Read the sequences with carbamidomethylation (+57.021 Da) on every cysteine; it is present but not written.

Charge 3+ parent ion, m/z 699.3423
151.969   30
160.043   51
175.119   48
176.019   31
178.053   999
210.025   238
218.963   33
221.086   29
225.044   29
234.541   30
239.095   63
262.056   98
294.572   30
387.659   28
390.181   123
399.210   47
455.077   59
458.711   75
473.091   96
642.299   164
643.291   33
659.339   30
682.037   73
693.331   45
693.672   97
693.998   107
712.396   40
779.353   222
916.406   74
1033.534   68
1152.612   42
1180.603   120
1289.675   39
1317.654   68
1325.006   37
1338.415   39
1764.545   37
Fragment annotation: y1 175.12 | y6(2+) 390.18 | y3 399.21 | y7(2+) 458.71 | y5 642.30 | b11(2+) 659.34 | p-18(3+) 693.33 | p-17(3+) 693.67 | b6 712.40 | y6 779.35 | y7 916.41 | b9 1033.53 | a10 1152.61 | b10 1180.60 | b11 1317.65
Sequence: LLAREEGYTFHHNEHSR
Probability: 0.90
Lower-ranked matches: -
Formula: C91H134N30O28
Theoretical neutral mass: 2094.9984 Da
Share of listed intensity explained: 36%
Bonds covered: 7 of 16

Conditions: Species in the dataset: Leishmania tarentolae and Trypanosoma cruzi cruzi. Proteolysis: trypsin. Instrument of acquisition: Q Exactive.